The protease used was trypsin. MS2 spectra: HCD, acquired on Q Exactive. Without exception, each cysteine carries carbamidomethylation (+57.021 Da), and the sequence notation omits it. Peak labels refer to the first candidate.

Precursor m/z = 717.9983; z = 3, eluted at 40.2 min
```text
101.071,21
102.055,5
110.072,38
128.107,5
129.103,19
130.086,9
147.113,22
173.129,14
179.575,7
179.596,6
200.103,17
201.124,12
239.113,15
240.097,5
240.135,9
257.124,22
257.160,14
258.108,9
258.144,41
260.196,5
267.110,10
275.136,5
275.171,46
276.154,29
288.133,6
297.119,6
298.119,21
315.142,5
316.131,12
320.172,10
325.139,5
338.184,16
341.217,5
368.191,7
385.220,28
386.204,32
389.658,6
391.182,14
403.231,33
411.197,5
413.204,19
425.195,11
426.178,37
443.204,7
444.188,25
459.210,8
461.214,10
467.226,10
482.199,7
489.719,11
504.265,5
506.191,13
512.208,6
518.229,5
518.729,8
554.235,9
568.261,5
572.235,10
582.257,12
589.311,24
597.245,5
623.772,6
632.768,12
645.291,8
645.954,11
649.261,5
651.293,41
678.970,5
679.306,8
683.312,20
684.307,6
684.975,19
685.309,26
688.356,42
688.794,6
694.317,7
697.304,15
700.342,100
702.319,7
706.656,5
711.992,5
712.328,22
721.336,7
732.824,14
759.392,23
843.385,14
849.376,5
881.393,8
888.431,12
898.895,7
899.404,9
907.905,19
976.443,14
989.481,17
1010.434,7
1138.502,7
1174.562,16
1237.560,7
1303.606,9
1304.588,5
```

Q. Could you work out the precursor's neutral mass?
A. Applying (m/z − 1.00728) × 3 yields 2150.973 Da.

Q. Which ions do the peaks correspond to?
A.
147.113 y1
276.154 y2
391.182 y3
504.265 y4
688.356 y6
759.392 y7
888.431 y8
989.481 y9
1174.562 y11
1303.606 y12
843.385 y16^2
907.905 y17^2
976.443 y18^2
651.293 y18^3
684.975 y19^3
201.124 b2
338.184 b3
467.226 b4
712.328 b7
849.376 b8
425.195 b8^2
489.719 b9^2
518.229 b10^2
582.257 b11^2
697.304 b13^2
732.824 b14^2
129.103 y1-H2O
130.086 y1-NH3
258.144 y2-H2O
898.895 y17-H2O^2
899.404 y17-NH3^2
320.172 b3-H2O
694.317 b7-H2O
623.772 b12-H2O^2
688.794 b13-NH3^2
173.129 a2
711.992 parent-H2O^3
413.204 int PSID
101.071 immonium Q
102.055 immonium E
110.072 immonium H
685.309 y19^3 iso1

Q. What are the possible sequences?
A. {"VTHESSAHEGQTEAPSIDEK": 0.99}